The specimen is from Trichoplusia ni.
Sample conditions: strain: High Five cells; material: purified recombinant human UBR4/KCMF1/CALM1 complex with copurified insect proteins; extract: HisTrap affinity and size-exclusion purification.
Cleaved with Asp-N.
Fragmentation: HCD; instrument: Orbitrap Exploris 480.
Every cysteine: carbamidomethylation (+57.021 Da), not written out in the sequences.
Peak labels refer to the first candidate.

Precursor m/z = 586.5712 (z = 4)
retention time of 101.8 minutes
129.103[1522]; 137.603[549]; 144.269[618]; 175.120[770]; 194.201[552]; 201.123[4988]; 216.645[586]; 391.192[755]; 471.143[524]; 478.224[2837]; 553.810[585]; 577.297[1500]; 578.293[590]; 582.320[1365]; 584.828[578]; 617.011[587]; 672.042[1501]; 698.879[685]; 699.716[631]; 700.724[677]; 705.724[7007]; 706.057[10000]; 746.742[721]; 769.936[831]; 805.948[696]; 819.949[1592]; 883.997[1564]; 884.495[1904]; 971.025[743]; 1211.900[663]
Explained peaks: [(175.120, "y1"), (391.192, "y3"), (478.224, "y4"), (577.297, "y5"), (672.042, "y17^3"), (705.724, "y18^3"), (698.879, "b12^2"), (819.949, "b14^2"), (883.997, "b15^2"), (201.123, "a2"), (582.320, "p-NH3^4"), (706.057, "y18^3 13C"), (884.495, "b15^2 13C")]
Best candidate: DLTNEVVRLRAELEKVSSER - 90%
Elemental formula: C98H171N31O35; Monoisotopic mass: 2342.2554 Da; Precursor error: +0.1 ppm; Intensity explained: 76%; Species: Trichoplusia ni; Residues the ladder does not order: D1-L2, N4-E12, L13-E14, S18-E19